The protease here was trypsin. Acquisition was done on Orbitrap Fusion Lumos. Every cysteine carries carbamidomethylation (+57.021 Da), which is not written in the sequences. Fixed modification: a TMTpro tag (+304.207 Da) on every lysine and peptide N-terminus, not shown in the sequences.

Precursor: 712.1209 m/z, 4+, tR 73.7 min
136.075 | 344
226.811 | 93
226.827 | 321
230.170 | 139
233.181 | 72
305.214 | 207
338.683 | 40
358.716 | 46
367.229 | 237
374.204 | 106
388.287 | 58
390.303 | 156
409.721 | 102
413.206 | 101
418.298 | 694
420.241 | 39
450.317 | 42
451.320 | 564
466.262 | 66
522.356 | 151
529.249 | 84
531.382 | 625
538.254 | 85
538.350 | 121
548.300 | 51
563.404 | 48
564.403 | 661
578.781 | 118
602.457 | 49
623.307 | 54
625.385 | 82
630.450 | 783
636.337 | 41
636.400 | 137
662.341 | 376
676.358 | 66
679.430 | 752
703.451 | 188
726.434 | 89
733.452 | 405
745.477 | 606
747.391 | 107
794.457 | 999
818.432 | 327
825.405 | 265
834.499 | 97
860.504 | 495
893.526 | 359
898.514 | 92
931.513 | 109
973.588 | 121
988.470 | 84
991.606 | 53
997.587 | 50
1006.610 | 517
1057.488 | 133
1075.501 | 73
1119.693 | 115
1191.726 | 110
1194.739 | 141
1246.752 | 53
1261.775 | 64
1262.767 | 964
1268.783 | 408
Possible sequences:
1) DQNYYSVAVNAGYYVTPNAK 99%
Mods: only the fixed ones
Molecular formula: C117[13C]14H195N27[15N]4O39
Monoisotopic mass: 2844.4580 Da
Error: -1.2 ppm
Explained intensity: 22%
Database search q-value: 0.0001
Order taken from the database: V7-V15
Explained peaks: imm(Y) (136.075), cleaved tag (305.214), y4-NH3(2+) (358.716), y4(2+) (367.229), b1 (420.241), y1 (451.320), y2 (522.356), b2 (548.300), y3 (636.400), b3 (662.341), y4 (733.452), b4 (825.405), y5 (834.499), b5 (988.470), b6-H2O (1057.488), b6 (1075.501)